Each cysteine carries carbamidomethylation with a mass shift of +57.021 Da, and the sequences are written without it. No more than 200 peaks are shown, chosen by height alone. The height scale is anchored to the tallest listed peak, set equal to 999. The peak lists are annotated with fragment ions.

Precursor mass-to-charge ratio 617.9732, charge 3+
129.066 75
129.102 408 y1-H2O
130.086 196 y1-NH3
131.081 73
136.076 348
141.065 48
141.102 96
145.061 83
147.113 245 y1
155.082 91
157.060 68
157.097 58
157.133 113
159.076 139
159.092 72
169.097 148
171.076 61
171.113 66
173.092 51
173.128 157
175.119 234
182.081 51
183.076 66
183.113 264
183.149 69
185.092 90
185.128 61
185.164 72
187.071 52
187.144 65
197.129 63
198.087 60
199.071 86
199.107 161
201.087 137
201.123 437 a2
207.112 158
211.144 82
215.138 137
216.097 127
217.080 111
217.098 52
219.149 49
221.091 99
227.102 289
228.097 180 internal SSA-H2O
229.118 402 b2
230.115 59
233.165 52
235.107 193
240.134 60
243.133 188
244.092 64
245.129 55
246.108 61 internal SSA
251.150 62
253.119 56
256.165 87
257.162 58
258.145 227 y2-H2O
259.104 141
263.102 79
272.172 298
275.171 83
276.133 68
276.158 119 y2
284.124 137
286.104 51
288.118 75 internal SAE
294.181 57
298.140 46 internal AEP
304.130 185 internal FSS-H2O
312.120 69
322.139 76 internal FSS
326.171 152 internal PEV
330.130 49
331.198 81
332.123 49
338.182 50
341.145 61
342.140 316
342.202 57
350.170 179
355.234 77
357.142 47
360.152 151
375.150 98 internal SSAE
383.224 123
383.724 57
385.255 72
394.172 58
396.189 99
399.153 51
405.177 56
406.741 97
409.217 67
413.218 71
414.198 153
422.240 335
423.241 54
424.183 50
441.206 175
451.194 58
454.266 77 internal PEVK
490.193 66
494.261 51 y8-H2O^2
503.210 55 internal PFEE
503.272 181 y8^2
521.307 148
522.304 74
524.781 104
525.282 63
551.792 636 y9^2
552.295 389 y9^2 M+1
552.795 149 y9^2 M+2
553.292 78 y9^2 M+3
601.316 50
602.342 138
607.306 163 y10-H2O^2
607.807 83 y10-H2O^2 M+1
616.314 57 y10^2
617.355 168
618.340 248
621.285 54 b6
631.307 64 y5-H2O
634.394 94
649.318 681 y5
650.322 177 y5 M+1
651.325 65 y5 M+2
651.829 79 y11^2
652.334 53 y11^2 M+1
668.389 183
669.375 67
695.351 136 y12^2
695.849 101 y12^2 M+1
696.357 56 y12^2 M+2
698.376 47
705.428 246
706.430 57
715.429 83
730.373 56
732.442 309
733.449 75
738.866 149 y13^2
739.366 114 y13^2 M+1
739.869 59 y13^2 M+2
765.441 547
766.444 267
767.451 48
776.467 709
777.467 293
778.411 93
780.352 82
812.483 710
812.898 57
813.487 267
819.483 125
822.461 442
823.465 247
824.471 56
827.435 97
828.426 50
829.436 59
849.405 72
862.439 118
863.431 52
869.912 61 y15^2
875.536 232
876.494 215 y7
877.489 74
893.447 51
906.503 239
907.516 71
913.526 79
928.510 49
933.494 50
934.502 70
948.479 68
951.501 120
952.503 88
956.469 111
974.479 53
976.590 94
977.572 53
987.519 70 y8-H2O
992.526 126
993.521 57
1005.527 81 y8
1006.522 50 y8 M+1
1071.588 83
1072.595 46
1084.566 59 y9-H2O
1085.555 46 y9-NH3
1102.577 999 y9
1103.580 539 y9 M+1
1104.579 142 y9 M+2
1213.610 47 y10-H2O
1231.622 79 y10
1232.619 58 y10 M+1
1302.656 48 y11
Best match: LDFSSAEPEVKPFEEK (0.99)
Mods: none
Precursor error: +2.1 ppm
Bonds covered: 12 of 15
Precursor neutral mass: 1850.898 Da
Order taken from the database: V10-K11, P12-E14

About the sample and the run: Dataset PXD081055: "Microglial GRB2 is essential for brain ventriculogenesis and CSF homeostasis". The material is from Mus musculus. The proteins were cleaved with trypsin. Instrument: Q Exactive Plus; fragmentation: HCD.